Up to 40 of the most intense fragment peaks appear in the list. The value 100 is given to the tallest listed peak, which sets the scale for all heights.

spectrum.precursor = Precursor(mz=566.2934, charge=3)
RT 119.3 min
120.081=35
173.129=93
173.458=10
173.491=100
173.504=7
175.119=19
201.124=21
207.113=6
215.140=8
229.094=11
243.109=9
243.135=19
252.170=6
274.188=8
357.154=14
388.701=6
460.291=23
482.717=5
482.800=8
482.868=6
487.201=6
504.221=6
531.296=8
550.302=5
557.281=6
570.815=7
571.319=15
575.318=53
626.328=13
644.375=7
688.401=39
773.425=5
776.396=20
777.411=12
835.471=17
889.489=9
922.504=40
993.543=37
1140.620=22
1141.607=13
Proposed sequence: SLNNQFASFIDK(+58.01)VR, probability 0.75 or none of these, probability 0.25
Explained peaks: 173.129: a2 | 575.318: y4 | 922.504: y7 | 688.401: y5 | 993.543: y8 | 120.081: immonium F | 460.291: y3 | 1140.620: y9 | 201.124: b2 | 175.119: y1 | 835.471: y6 | 357.154: internal NNQ | 626.328: y10-NH3++ | 229.094: internal NN | 243.109: internal NQ | 274.188: y2 | 570.815: y9++ | 504.221: internal NNQF

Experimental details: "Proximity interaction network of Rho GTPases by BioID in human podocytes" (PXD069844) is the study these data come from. The sample analysed here came from Homo sapiens. Recorded for this sample: material: immortalized podocytes, streptavidin pulldown; treatment: BioID bait Rac1; genotype: nucleotide-free mutant. Protease: trypsin. The data come from Orbitrap Fusion.